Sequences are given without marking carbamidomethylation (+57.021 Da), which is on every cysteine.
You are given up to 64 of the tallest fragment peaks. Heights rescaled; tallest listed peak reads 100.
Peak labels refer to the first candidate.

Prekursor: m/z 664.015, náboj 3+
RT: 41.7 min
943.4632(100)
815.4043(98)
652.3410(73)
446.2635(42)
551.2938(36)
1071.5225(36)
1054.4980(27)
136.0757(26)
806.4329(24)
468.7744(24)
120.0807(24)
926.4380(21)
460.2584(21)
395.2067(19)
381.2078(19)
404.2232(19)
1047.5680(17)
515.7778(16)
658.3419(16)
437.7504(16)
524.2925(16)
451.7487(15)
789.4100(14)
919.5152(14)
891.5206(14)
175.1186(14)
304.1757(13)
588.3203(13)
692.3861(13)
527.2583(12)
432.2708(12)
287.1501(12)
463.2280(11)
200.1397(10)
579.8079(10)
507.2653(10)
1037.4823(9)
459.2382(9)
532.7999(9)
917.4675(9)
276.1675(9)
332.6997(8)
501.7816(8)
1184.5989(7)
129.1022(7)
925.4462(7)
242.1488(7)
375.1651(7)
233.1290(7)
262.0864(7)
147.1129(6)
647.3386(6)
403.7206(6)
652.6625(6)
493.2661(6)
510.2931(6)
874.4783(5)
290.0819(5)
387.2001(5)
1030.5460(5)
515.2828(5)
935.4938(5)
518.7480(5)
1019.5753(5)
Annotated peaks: y(1) at 175.1186; y(2) at 276.1675; y(3) at 404.2232; y(4) at 551.2938; y(5) at 652.3410; y(6) at 815.4043; y(7) at 943.4632; y(8) at 1071.5225; y(9) at 1184.5989; b(2) at 304.1757; b(3) at 432.2708; b(5) at 692.3861; b(6) at 806.4329; b(6)++ at 403.7206; b(7) at 919.5152; b(7)++ at 460.2584; b(8) at 1047.5680; b(8)++ at 524.2925; b(9)++ at 588.3203; y(3)-NH3 at 387.2001; y(7)-H2O at 925.4462; y(7)-NH3 at 926.4380; y(7)-H2O++ at 463.2280; y(8)-NH3 at 1054.4980; y(8)-H2O++ at 527.2583; b(2)-NH3 at 287.1501; b(6)-NH3 at 789.4100; b(6)-NH3++ at 395.2067; b(7)-NH3++ at 451.7487; b(8)-NH3 at 1030.5460; b(8)-H2O++ at 515.2828; b(8)-NH3++ at 515.7778; b(9)-NH3++ at 579.8079; a(7) at 891.5206; a(8) at 1019.5753; precursor-NH3+++ at 658.3419; int(LQ) at 242.1488; int(PYN) at 375.1651; F immonium at 120.0807; Y immonium at 136.0757
Peptide: FRKPYNLQQYTFQTR - confident, 99%
Molecular formula: C92H136N26O24; Bonds covered: 12 of 14; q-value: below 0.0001; Residues the ladder does not order: F1-R2, P4-Y5

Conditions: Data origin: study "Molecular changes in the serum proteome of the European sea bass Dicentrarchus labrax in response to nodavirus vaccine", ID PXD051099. Sample organism: Dicentrarchus labrax. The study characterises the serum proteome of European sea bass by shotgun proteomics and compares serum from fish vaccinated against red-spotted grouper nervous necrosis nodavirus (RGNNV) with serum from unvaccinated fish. Recorded for this sample: material: blood serum. Proteins were digested with trypsin. These spectra were measured on Orbitrap Exploris 480.